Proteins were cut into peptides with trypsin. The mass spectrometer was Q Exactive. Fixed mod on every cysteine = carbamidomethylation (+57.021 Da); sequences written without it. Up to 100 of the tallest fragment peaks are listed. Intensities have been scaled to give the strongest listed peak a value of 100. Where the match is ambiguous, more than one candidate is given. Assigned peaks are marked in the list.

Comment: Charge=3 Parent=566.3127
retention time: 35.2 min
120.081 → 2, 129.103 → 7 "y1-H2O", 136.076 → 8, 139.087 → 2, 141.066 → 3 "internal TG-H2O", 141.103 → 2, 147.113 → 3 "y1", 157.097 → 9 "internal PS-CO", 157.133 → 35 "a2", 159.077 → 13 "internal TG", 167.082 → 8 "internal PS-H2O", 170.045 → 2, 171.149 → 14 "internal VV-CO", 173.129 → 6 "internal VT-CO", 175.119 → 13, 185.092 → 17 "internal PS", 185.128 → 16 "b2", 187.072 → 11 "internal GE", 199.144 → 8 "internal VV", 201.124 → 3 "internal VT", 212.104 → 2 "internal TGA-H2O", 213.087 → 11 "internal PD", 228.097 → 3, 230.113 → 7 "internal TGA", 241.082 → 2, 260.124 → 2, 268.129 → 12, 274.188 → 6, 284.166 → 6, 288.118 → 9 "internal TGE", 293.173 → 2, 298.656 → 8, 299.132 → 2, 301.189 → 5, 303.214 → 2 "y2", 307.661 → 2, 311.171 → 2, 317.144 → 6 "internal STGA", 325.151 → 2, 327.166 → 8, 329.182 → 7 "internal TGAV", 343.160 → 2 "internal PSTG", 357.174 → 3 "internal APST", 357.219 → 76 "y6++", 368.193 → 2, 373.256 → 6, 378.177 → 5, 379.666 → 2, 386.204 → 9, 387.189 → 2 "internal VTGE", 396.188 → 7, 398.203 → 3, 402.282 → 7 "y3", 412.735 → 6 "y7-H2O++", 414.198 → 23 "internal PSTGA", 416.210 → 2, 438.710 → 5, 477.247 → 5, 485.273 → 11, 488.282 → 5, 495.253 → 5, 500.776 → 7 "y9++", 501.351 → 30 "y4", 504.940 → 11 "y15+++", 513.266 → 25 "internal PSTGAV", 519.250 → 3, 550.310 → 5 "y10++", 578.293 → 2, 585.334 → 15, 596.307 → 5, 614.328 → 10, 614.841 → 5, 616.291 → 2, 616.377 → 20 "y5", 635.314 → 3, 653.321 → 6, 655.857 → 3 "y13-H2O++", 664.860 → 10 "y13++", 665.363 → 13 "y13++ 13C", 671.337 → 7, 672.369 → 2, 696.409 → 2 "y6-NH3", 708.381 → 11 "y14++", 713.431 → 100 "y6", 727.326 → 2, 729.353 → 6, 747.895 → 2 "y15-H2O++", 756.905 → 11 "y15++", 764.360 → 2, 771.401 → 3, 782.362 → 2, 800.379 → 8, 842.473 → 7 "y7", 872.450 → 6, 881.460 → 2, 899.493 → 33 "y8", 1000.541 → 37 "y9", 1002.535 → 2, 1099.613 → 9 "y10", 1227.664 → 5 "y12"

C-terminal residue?
K, that is, lysine.

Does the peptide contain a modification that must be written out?
The answer is no.

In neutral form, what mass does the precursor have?
The neutral mass is 1695.916 Da, from (m/z − 1.00728) × 3.

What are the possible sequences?
LAPSTGAVTGEPDVVRK (99%)